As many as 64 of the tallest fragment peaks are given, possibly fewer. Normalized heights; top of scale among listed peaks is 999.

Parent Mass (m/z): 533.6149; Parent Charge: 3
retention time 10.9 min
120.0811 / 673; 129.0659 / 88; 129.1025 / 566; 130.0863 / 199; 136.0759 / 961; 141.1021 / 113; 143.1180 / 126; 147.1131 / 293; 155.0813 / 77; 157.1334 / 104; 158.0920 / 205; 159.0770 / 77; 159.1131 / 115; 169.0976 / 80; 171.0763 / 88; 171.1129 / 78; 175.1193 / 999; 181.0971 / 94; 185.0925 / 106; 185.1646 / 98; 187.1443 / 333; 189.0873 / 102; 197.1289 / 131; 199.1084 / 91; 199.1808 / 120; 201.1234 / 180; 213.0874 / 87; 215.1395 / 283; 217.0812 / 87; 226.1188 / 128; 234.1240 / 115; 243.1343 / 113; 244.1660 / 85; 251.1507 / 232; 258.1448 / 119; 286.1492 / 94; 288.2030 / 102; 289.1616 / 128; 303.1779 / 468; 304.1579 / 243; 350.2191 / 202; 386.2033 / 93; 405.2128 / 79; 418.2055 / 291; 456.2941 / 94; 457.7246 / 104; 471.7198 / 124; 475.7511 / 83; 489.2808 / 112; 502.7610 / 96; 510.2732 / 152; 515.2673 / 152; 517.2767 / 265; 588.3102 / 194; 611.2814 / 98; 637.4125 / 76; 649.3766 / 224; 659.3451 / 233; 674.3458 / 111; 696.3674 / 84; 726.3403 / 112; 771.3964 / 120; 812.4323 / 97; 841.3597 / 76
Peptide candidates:
1. LVHLGEYQAAVDGAR (confidence 98%)
Calculated mass: 1597.8213 Da
Precursor error: +1.0 ppm
Intensity explained: 35%
Taxon: Homo sapiens
Cleavage: one end was not made by the enzyme
Identified fragments:
  136.0759 imm Y
  158.0920 y1-NH3
  175.1193 y1
  185.1646 a2
  286.1492 y3-NH3
  303.1779 y3
  350.2191 b3
  418.2055 y4
  517.2767 y5
  588.3102 y6
  659.3451 y7
  812.4323 b7

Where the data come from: Sample source (organism): Homo sapiens. The proteins were cleaved with trypsin. Setup: Q Exactive Plus, HCD.